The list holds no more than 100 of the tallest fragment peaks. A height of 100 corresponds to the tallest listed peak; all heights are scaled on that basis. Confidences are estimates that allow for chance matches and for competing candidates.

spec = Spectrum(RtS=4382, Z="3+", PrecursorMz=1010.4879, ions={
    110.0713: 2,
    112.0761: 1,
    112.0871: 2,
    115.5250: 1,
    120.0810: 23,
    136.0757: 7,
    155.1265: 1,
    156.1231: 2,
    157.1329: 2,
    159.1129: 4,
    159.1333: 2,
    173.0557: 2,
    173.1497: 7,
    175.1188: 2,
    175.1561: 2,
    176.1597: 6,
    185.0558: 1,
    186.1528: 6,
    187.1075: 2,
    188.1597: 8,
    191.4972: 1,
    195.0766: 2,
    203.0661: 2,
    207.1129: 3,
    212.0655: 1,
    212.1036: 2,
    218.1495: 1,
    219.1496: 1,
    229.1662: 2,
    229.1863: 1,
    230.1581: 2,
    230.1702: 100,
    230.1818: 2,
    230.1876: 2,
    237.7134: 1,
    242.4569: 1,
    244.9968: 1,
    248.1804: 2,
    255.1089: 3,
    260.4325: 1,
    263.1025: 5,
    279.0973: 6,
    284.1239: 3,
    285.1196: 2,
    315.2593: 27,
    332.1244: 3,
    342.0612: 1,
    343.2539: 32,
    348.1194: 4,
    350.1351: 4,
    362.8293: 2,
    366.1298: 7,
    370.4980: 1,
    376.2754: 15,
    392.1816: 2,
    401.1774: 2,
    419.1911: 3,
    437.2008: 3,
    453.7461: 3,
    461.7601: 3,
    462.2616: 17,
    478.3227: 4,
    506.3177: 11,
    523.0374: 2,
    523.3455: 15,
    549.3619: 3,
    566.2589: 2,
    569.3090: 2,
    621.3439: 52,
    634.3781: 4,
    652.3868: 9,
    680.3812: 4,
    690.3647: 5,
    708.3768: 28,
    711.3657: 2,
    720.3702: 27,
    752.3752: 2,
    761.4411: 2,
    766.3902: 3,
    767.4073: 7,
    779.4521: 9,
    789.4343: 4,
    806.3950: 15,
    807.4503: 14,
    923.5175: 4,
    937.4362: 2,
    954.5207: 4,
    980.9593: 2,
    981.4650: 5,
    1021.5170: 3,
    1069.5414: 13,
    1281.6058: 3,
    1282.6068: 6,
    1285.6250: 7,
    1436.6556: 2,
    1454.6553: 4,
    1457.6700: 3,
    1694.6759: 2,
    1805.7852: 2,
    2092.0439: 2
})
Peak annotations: 230.1702 -> intact tag; 621.3439 -> b3+; 343.2539 -> b1+; 708.3768 -> b4+; 315.2593 -> a1+; 720.3702 -> y11++; 120.0810 -> imm(F); 462.2616 -> y5++; 376.2754 -> y1+; 806.3950 -> y13++; 523.3455 -> y2+; 807.4503 -> b5+; 1069.5414 -> b7+; 506.3177 -> b2+; 652.3868 -> y3+; 779.4521 -> a5+; 136.0757 -> imm(Y); 366.1298 -> internal YDS; 767.4073 -> y4+; 1285.6250 -> b9-H2O+; 279.0973 -> internal YD; 690.3647 -> b4-H2O+; 981.4650 -> y16++ 13C; 263.1025 -> internal FD; 954.5207 -> b6+; 634.3781 -> y3-H2O+; 680.3812 -> a4+; 348.1194 -> internal YDS-H2O; 789.4343 -> b5-H2O+; 923.5175 -> y5+; 478.3227 -> a2+; 159.1129 -> internal SV-CO; 350.1351 -> internal FDS; 1021.5170 -> y6-NH3+; 453.7461 -> y5-NH3++; 1457.6700 -> b11-H2O+; 332.1244 -> internal FDS-H2O; 937.4362 -> y15++; 401.1774 -> internal RDE; 980.9593 -> y16++; 711.3657 -> y11-H2O++; 569.3090 -> y7++; 187.1075 -> internal SV; 112.0871 -> imm(R-NH3); 203.0661 -> internal DS; 173.0557 -> internal DG; 185.0558 -> internal DS-H2O
Hits: {"(+229.16)-LYDSVFDSFDGDGSGTVDRDEFK(+229.16)": "99%"}
Modifications: a TMT 6/10/11-plex tag on the N-terminus and a TMT 6/10/11-plex tag on K23 | Chemical formula: C128[13C]8H199N29[15N]2O47 | Error: +2.5 ppm | Matched intensity: 80% | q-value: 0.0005 | Protein: EF-hand domain-containing protein (KIW84_044709, A0A9D4XIE0) | Position in protein: 73-95 | Protein's organism: Pisum sativum | Measured neutral mass: 3028.442 Da | Residues whose order the peaks leave open: F9-D10, G11-D12, G13-T16, V17-D18

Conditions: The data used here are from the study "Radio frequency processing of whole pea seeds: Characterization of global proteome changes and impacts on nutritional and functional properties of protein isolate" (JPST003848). This sample is of Lathyrus oleraceus subsp. oleraceus origin. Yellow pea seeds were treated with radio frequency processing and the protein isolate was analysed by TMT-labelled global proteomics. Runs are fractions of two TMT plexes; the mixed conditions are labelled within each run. Experimental condition: material: seed protein isolate. Digestion enzyme: trypsin. Fragmentation by HCD; spectra measured on Q Exactive.